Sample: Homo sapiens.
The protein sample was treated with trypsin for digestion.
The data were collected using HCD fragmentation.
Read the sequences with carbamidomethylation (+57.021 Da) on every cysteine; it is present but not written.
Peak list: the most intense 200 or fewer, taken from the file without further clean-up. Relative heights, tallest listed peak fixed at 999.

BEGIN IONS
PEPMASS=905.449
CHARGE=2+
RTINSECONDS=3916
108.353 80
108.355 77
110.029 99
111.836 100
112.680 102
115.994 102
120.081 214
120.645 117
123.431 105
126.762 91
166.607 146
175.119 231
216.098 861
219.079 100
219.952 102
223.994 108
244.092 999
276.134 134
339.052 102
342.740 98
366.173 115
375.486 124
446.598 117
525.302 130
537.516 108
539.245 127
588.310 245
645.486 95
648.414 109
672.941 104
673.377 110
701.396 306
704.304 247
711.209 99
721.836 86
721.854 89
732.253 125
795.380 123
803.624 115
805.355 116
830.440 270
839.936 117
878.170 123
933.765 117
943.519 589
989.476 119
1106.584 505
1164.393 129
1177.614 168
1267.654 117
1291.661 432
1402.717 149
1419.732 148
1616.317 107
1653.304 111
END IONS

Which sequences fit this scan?
(+43.01)-EAFQNAYLELGGLGER
Assignment confidence: firm
Alternatives: none found

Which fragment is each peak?
y1 (175.119), y6 (588.310), y7 (701.396), y8 (830.440), y9 (943.519), y10 (1106.584), y11 (1177.614), y12 (1291.661), y13 (1419.732), b2 (244.092), b6 (704.304), a2 (216.098), internal FQ (276.134), imm(F) (120.081)